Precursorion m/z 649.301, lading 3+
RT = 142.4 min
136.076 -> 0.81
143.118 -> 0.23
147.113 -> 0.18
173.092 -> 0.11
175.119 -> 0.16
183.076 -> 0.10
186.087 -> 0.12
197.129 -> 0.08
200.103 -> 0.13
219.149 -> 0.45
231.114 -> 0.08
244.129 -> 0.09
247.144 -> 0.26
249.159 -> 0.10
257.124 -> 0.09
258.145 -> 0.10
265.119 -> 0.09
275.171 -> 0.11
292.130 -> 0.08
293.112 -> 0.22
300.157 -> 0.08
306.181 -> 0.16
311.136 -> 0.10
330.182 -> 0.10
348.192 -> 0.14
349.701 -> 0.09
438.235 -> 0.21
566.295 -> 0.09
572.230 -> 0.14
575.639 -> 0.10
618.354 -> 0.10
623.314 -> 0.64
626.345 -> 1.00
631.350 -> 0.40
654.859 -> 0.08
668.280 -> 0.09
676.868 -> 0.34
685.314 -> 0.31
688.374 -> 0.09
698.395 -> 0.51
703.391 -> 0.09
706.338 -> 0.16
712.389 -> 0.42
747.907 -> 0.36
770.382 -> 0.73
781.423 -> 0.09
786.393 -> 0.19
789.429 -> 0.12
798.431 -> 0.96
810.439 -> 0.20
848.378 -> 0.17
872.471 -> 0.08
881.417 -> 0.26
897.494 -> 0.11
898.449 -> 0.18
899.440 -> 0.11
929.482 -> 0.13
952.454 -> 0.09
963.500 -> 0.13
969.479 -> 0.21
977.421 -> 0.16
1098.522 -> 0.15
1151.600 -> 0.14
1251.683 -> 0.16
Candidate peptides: {"AGQEDALYEAQFGQYQK": "high"}
Modifications: none | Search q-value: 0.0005 | Neutral mass: 1944.881 Da
Peak annotations: imm(Y) = 136.076 | y(1) = 147.113 | b(3) = 257.124 | y(2)-NH3 = 258.145 | y(2) = 275.171 | internal DAL = 300.157 | internal ALY = 348.192 | y(3) = 438.235 | y(4) = 566.295 | b(6) = 572.230 | y(5) = 623.314 | b(7) = 685.314 | y(6) = 770.382 | b(8) = 848.378 | y(7)-NH3 = 881.417 | y(7) = 898.449 | y(8)-NH3 = 952.454 | y(8) = 969.479 | b(9) = 977.421 | y(9) = 1098.522

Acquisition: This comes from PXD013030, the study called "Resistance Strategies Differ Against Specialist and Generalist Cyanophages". Sample details: organism: Synechococcus; treatment: cyanophage infection. Protein cleavage by trypsin. MS/MS on Q Exactive, fragmentation by HCD.